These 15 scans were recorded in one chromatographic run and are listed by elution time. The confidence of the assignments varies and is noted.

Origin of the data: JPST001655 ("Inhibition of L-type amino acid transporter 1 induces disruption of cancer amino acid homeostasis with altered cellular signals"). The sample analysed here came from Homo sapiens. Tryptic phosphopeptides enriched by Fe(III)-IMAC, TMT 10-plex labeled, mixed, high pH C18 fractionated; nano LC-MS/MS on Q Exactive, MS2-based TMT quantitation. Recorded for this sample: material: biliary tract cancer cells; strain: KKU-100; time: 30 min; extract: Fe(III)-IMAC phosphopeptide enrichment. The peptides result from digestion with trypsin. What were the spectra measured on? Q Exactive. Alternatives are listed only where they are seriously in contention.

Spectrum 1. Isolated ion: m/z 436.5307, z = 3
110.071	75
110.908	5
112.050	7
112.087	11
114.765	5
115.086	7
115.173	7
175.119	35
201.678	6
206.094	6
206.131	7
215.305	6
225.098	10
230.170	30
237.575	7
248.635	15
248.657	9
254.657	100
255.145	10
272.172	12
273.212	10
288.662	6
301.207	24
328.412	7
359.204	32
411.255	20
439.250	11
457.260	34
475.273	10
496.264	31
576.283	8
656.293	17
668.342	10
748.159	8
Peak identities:
ion	m/z
imm. H	110.07
imm. R-NH3	112.09
y1	175.12
internal HS	225.10
whole tag	230.17
y4(2+)	248.64
y2-NH3	255.15
y2	272.17
a1	273.21
b1	301.21
y3	359.20
b3-H3PO4	457.26
y4	496.26
y5	656.29
Leading candidate: [TMT6plex]-ASS[Phospho]PC[Carbamidomethyl]HSPR
Confidence in the match: 0.75
Lower-ranked matches: [TMT6plex]-AS[Phospho]SPC[Carbamidomethyl]HSPR, probability 0.25
Organism: Homo sapiens

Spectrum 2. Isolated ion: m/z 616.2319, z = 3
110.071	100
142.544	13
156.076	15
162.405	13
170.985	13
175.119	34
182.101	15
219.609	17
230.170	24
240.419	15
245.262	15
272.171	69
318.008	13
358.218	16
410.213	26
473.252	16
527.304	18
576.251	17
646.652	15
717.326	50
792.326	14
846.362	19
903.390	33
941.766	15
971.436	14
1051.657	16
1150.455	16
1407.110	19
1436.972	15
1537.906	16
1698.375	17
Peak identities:
ion	m/z
imm. H	110.07
y1	175.12
whole tag	230.17
y2	272.17
b2	473.25
b4	717.33
b5	846.36
b6	903.39
Leading candidate: [TMT6plex]-NEEDEGHS[Phospho]NSS[Phospho]PR
Confidence in the match: 0.50
Lower-ranked matches: [TMT6plex]-NEEDEGHSNS[Phospho]S[Phospho]PR, probability 0.45
Organism: Homo sapiens

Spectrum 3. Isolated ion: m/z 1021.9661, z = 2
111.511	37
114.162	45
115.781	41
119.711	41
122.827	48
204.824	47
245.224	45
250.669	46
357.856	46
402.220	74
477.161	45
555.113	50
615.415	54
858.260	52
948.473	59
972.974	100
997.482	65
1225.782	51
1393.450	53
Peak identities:
ion	m/z
b2	402.22
b8-H3PO4	948.47
precursor-H3PO4(2+)	972.97
y11	997.48
Leading candidate: [TMT6plex]-GDTPGHAT[Phospho]PGHGGATSSAR
Confidence in the match: 0.40
Lower-ranked matches: [TMT6plex]-GDT[Phospho]PGHATPGHGGATSSAR, probability 0.15

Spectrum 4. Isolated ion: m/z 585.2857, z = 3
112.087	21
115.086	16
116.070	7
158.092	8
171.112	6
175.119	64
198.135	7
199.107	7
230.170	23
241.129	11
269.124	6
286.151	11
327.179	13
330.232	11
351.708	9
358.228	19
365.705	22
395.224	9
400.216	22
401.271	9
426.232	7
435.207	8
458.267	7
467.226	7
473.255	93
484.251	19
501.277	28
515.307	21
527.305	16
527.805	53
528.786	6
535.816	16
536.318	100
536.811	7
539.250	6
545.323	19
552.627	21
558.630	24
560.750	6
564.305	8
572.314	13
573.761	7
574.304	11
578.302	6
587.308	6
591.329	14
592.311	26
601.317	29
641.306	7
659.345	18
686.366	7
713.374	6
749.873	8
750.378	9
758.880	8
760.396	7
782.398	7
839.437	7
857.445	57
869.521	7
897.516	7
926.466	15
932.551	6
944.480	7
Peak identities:
ion	m/z
imm. R-NH3	112.09
y1-NH3	158.09
internal PT-CO	171.11
y1	175.12
internal PT	199.11
whole tag	230.17
y2-NH3	286.15
a1	330.23
b1	358.23
b4(2+)	365.71
b5-H3PO4(2+)	400.22
b2	473.26
y4-NH3	484.25
y4	501.28
b7-H2O(2+)	539.25
precursor-H3PO4(3+)	552.63
y5	572.31
b3	574.30
b9-H3PO4(2+)	578.30
y11-H3PO4(2+)	592.31
y11(2+)	641.31
y6	659.35
b4-NH3	713.37
y7	760.40
y8-H2O	839.44
y8	857.45
y9-H3PO4	926.47
Leading candidate: [TMT6plex]-QDTRS[Phospho]PTSAPTQR
Confidence in the match: 0.99
Lower-ranked matches: none found
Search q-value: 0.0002
Organism: Homo sapiens
Residues the ladder does not order: P10-Q12

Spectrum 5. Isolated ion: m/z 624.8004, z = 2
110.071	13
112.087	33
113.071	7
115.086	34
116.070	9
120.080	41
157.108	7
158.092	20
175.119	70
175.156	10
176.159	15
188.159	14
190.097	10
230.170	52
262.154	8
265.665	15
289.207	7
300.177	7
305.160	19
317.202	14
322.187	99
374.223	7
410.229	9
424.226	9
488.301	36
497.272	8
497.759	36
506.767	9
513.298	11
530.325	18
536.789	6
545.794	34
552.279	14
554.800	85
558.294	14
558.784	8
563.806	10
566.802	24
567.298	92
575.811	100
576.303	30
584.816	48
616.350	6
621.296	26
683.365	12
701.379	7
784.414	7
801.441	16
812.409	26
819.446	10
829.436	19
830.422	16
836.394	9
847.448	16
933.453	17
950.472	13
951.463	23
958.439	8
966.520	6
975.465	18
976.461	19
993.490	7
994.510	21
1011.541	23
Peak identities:
ion	m/z
imm. R-NH3	112.09
imm. F	120.08
y1-H2O	157.11
y1-NH3	158.09
y1	175.12
whole tag	230.17
a1	289.21
b4-H3PO4(2+)	300.18
y2-NH3	305.16
b1	317.20
y2	322.19
b2	374.22
b3-NH3	513.30
b3	530.33
y4	552.28
precursor-H3PO4(2+)	575.81
y5-H3PO4	621.30
b6-H3PO4	829.44
Leading candidate: [TMT6plex]-SGRS[Phospho]TEFR
Confidence in the match: 0.98
Lower-ranked matches: none found
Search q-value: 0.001
Organism: Homo sapiens
Residues the ladder does not order: T5-E6

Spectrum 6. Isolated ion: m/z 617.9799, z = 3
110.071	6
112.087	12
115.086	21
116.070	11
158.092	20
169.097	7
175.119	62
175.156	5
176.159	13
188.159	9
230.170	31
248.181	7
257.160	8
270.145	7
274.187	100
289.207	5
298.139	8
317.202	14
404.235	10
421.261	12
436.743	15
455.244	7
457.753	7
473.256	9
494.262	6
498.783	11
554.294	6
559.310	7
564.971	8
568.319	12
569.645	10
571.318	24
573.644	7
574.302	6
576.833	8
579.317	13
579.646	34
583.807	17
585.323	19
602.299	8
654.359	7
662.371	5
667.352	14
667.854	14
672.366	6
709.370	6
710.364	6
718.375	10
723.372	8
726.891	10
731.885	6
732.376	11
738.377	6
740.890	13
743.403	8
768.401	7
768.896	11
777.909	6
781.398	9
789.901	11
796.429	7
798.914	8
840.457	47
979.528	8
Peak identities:
ion	m/z
imm. R-NH3	112.09
y1-NH3	158.09
internal PA	169.10
y1	175.12
whole tag	230.17
y2-NH3	257.16
internal PAT	270.15
y2	274.19
a1	289.21
internal PAE	298.14
b1	317.20
b2	404.24
b6-H3PO4(2+)	457.75
b3-H3PO4	473.26
y9(2+)	498.78
y5-NH3	554.29
y10-NH3(2+)	568.32
y5	571.32
y10(2+)	576.83
precursor-H3PO4(3+)	585.32
b4-H3PO4	602.30
y6-H2O	654.36
y6	672.37
b12-H3PO4(2+)	740.89
y7	743.40
y8	840.46
y9-NH3	979.53
Leading candidate: [TMT6plex]-SSS[Phospho]ERRPATPAEVR
Confidence in the match: 0.90
Lower-ranked matches: [TMT6plex]-SS[Phospho]SERRPATPAEVR, probability 0.05
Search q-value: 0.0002
Organism: Homo sapiens
Residues the ladder does not order: S3-E4, P10-E12

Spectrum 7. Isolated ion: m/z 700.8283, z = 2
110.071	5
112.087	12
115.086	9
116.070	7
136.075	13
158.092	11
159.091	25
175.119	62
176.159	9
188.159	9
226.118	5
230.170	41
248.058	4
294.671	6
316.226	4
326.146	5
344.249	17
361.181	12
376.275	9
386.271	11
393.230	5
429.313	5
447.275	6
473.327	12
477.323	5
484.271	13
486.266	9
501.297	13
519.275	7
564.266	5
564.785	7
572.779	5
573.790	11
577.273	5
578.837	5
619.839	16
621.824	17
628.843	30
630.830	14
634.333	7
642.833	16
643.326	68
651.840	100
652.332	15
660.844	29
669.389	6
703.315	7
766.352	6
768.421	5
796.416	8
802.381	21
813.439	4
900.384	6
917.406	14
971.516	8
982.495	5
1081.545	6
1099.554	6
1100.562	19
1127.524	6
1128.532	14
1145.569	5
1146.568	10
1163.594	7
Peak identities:
ion	m/z
imm. R-NH3	112.09
y1-NH3	158.09
imm. W	159.09
y1	175.12
whole tag	230.17
b1	386.27
b2-NH3	484.27
b2	501.30
b8-H3PO4(2+)	564.79
y4	577.27
precursor-H3PO4(2+)	651.84
b4-H3PO4	669.39
y6-H3PO4	703.32
y7-H3PO4	802.38
b6-H3PO4	813.44
y8-H3PO4	917.41
Leading candidate: [TMT6plex]-RDVS[Phospho]GSWER
Confidence in the match: 0.90
Lower-ranked matches: [TMT6plex]-RDVSGS[Phospho]WER, probability 0.10
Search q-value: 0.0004
Organism: Homo sapiens
Residues the ladder does not order: V3-G5, S6-E8

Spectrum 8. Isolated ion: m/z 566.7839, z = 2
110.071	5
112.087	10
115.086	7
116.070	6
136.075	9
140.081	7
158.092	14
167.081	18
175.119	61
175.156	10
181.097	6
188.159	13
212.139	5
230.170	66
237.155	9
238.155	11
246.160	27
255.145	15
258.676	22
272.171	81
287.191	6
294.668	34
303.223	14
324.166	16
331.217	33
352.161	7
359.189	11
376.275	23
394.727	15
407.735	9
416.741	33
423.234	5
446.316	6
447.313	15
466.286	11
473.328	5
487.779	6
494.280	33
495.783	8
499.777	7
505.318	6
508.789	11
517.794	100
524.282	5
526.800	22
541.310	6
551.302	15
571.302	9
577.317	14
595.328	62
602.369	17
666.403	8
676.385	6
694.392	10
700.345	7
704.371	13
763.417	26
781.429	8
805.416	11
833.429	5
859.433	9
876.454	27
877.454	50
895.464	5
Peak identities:
ion	m/z
imm. R-NH3	112.09
imm. Y	136.08
y1-NH3	158.09
y1	175.12
whole tag	230.17
y2-NH3	255.15
y2	272.17
a1	303.22
b1	331.22
a2	466.29
b2	494.28
precursor-H3PO4(2+)	517.79
y5-H3PO4	541.31
b3-H2O	577.32
b3	595.33
a4	666.40
b4-H2O	676.39
b4	694.39
y6-H3PO4	704.37
b5-H3PO4	763.42
Leading candidate: [TMT6plex]-TYTVS[Phospho]PR
Confidence in the match: 0.98
Lower-ranked matches: none found
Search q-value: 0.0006
Organism: Homo sapiens
Residues the ladder does not order: none

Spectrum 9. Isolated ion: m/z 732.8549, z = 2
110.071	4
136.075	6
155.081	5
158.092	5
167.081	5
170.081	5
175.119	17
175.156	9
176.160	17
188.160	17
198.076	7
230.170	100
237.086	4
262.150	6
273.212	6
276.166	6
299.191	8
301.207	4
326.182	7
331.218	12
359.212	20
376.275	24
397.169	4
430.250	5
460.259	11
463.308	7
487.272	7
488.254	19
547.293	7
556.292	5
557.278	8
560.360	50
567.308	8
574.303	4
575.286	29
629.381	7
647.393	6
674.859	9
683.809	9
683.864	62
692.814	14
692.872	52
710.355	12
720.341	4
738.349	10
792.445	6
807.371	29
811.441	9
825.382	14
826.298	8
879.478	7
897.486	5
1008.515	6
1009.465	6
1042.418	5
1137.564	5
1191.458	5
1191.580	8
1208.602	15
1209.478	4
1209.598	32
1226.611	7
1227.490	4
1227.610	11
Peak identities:
ion	m/z
imm. Y	136.08
whole tag	230.17
a1	331.22
b1	359.21
y1	376.28
a2	460.26
y2	463.31
b2	488.25
a3	547.29
b3-H2O	557.28
y3	560.36
b3	575.29
y4-H3PO4	629.38
precursor-H3PO4(2+)	683.86
a4	710.36
b4-H2O	720.34
b4	738.35
y5-H3PO4	792.45
b5-H3PO4	807.37
y6-H3PO4	879.48
y7-H3PO4	1008.52
Leading candidate: [TMT6plex]-EESYS[Phospho]PSK[TMT6plex]
Confidence in the match: 0.99
Lower-ranked matches: none found
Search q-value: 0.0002
Organism: Homo sapiens
Residues the ladder does not order: none

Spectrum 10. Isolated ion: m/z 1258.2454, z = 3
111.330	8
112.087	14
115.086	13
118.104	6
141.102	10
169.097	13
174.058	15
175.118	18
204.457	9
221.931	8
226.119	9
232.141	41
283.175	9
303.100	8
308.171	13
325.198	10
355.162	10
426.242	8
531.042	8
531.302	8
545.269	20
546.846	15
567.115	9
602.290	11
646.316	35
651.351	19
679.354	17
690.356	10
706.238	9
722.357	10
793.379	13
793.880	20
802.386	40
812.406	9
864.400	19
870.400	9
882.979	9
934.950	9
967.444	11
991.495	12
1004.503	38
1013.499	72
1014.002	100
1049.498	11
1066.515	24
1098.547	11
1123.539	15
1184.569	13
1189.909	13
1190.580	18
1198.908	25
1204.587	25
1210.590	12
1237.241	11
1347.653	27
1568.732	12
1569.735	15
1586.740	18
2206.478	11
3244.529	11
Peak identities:
ion	m/z
imm. R-NH3	112.09
b1	174.06
y1	175.12
y2	232.14
b2	303.10
internal PAR	325.20
internal PQE	355.16
y5	545.27
y6	646.32
internal PARPQE	679.35
internal PRPQQD	722.36
b14-H3PO4(2+)	793.38
b14-H3PO4(2+)+i	793.88
b8-H3PO4	864.40
y10-NH3	1049.50
y10	1066.52
y13-CH4SO	1347.65
Leading candidate: [Acetyl]-MEPAPARS[Phospho]PRPQQDPARPQEPTM[Oxidation]PPPETPSEGR
Confidence in the match: 0.65
Lower-ranked matches: [Acetyl]-MEPAPARSPRPQQDPARPQEPT[Phospho]M[Oxidation]PPPETPSEGR, probability 0.25
Organism: Homo sapiens

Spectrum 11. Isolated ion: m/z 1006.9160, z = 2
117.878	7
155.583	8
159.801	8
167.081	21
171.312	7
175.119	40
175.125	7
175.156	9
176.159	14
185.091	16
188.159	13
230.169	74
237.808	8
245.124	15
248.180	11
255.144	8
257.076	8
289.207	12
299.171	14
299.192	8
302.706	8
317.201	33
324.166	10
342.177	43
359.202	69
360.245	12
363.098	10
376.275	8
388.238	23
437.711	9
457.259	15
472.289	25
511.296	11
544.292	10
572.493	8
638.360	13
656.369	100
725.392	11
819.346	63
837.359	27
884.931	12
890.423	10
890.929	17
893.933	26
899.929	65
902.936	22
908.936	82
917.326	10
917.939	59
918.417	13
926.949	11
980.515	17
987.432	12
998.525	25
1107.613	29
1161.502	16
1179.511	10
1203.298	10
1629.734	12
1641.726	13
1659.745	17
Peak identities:
ion	m/z
internal PS-H2O	167.08
y1	175.12
internal PS	185.09
whole tag	230.17
y2-NH3	245.12
a1	289.21
b1	317.20
y3-NH3	342.18
y3	359.20
a2	360.25
internal SC[Carbamidomethyl]D	363.10
b2	388.24
b3-H3PO4	457.26
y4	472.29
b4-H3PO4	544.29
y6-H2O	638.36
y6	656.37
y7-H3PO4	725.39
b6-H3PO4	819.35
b6	917.33
b7-H3PO4	918.42
y10-H3PO4	998.53
Leading candidate: [TMT6plex]-SAS[Phospho]SC[Carbamidomethyl]DVSSS[Phospho]PSLPSR
Confidence in the match: 0.60
Lower-ranked matches: [TMT6plex]-SASS[Phospho]C[Carbamidomethyl]DVSSS[Phospho]PSLPSR, probability 0.15; [TMT6plex]-SAS[Phospho]SC[Carbamidomethyl]DVSSSPS[Phospho]LPSR, probability 0.15
Organism: Homo sapiens

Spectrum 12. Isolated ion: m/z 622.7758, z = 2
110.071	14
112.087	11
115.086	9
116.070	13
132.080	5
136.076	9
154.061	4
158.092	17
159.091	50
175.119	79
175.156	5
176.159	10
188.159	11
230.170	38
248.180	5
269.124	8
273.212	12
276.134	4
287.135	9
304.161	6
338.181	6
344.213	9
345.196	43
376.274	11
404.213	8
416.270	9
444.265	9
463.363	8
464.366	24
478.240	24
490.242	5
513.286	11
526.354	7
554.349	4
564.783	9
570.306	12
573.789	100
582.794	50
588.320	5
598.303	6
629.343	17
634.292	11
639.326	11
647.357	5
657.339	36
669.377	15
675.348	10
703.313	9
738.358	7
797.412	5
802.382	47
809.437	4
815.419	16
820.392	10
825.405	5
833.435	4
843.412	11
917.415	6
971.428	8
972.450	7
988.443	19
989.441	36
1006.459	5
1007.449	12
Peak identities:
ion	m/z
imm. R-NH3	112.09
y1-NH3	158.09
imm. W	159.09
y1	175.12
whole tag	230.17
y2-NH3	287.14
y2	304.16
b1	345.20
a2	416.27
b2	444.27
y3	490.24
b3-H3PO4	513.29
b4-H3PO4	570.31
precursor-H3PO4(2+)	573.79
y5	634.29
b5-H3PO4	657.34
y6-H3PO4	703.31
y7-H3PO4	802.38
b6-H3PO4	843.41
Leading candidate: [TMT6plex]-DVS[Phospho]GSWER
Confidence in the match: 0.75
Lower-ranked matches: [TMT6plex]-DVSGS[Phospho]WER, probability 0.15
Organism: Homo sapiens

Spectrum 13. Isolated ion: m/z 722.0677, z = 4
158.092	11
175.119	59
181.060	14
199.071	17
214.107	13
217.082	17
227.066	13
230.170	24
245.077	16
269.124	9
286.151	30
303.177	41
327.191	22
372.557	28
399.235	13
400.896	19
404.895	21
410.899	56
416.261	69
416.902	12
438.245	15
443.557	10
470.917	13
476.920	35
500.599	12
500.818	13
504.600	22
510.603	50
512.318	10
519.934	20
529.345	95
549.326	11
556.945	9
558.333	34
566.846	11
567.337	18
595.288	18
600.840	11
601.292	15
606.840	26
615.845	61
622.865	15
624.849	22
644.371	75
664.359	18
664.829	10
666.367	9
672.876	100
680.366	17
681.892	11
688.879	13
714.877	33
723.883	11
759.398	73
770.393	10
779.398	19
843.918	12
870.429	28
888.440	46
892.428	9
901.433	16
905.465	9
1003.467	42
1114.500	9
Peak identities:
ion	m/z
y1-NH3	158.09
y1	175.12
internal DE-CO	217.08
internal DE-H2O	227.07
whole tag	230.17
internal DE	245.08
y2-NH3	286.15
y2	303.18
y3-NH3	399.24
y3	416.26
b7(3+)	443.56
b5-H3PO4(2+)	500.82
y4-NH3	512.32
y4	529.35
b6-H3PO4(2+)	558.33
b7-H3PO4(2+)	615.85
y5	644.37
b7(2+)	664.83
b8-H3PO4(2+)	680.37
y6	759.40
y7-H2O	870.43
y7	888.44
y8	1003.47
y9-H2O	1114.50
Leading candidate: [TMT6plex]-RK[TMT6plex]TSS[Phospho]DDES[Phospho]EEDEDDLLQR
Confidence in the match: 0.55
Lower-ranked matches: [TMT6plex]-RK[TMT6plex]TS[Phospho]SDDES[Phospho]EEDEDDLLQR, probability 0.30; [TMT6plex]-RK[TMT6plex]T[Phospho]SSDDES[Phospho]EEDEDDLLQR, probability 0.15
Organism: Homo sapiens

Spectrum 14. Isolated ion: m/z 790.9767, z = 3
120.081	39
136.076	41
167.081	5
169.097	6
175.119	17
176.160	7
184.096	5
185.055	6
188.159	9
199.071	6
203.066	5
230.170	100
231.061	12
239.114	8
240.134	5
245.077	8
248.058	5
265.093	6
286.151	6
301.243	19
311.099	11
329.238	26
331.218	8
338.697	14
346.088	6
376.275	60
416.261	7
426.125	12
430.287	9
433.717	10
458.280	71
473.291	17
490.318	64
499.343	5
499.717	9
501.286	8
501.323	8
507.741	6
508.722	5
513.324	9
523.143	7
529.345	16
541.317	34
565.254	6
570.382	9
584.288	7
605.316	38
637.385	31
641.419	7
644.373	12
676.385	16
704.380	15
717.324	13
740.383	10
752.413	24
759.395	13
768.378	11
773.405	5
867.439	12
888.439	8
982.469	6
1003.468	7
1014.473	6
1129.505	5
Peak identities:
ion	m/z
imm. F	120.08
imm. Y	136.08
internal DD-CO	203.07
whole tag	230.17
internal DD	231.06
a1	301.24
b1	329.24
internal DDD	346.09
y1	376.28
a2	430.29
b2	458.28
y2-NH3	473.29
y2	490.32
b3-CH4SO	541.32
b3	605.32
y3	637.39
b4-CH4SO	704.38
a4	740.38
y4	752.41
b4	768.38
y5	867.44
y6	982.47
Leading candidate: [TMT6plex]-VEM[Oxidation]YS[Phospho]GS[Phospho]DDDDDFNK[TMT6plex]
Confidence in the match: 0.95
Lower-ranked matches: none found
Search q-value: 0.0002
Organism: Homo sapiens
Residues the ladder does not order: S5-D9

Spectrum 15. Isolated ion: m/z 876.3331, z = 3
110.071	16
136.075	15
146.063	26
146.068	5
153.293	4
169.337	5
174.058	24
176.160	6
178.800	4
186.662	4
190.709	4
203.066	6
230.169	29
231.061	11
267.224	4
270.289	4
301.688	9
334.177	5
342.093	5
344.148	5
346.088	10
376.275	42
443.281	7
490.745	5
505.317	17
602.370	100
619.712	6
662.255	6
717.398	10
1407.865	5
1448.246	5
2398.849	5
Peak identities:
ion	m/z
imm. H	110.07
imm. Y	136.08
a1	146.06
b1	174.06
internal DS	203.07
whole tag	230.17
internal DD	231.06
y3(2+)	301.69
internal DDD	346.09
y1	376.28
y2	505.32
y3	602.37
y4	717.40
Leading candidate: [Acetyl]-MDDDSYS[Phospho]HHS[Phospho]GLEYADPEK[TMT6plex]
Confidence in the match: 0.15
Lower-ranked matches: [Acetyl]-MDDDS[Phospho]YSHHS[Phospho]GLEYADPEK[TMT6plex], probability 0.10; [Acetyl]-MDDDS[Phospho]YS[Phospho]HHSGLEYADPEK[TMT6plex], probability 0.10; [Acetyl]-MDDDSYSHHS[Phospho]GLEY[Phospho]ADPEK[TMT6plex], probability 0.10